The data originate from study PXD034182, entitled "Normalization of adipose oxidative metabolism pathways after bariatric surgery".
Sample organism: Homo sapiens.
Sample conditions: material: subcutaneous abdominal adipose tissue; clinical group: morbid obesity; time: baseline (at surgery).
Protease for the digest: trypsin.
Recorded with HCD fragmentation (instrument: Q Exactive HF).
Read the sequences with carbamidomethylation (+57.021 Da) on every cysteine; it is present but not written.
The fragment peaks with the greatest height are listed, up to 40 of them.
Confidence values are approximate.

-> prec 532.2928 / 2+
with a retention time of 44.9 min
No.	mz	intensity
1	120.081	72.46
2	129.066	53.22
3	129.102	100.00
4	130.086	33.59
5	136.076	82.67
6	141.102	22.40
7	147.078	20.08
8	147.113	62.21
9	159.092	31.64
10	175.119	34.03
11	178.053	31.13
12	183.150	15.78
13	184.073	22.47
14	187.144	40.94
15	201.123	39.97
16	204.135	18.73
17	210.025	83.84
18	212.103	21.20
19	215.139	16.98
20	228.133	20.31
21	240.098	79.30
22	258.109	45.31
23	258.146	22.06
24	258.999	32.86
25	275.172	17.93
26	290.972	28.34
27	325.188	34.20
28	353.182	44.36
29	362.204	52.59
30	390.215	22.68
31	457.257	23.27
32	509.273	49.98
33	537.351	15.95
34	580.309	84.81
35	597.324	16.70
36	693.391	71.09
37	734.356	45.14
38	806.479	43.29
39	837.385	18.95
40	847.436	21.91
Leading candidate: EQILAFSQK (99%)
Mass error: +0.1 ppm
Intensity explained: 49%
Cleavages seen: 7 of 8
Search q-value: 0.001
Protein match: Carbonic anhydrase 4 (CA4, P22748)
Residues: 247-255
Labelled peaks: 129.10 = y1-H2O, 580.31 = y5, 240.10 = b2-H2O, 120.08 = F immonium, 693.39 = y6, 147.11 = y1, 362.20 = y3, 509.27 = y4, 258.11 = b2, 353.18 = b3-H2O, 806.48 = y7, 130.09 = y1-NH3, 258.15 = y2-NH3, 275.17 = y2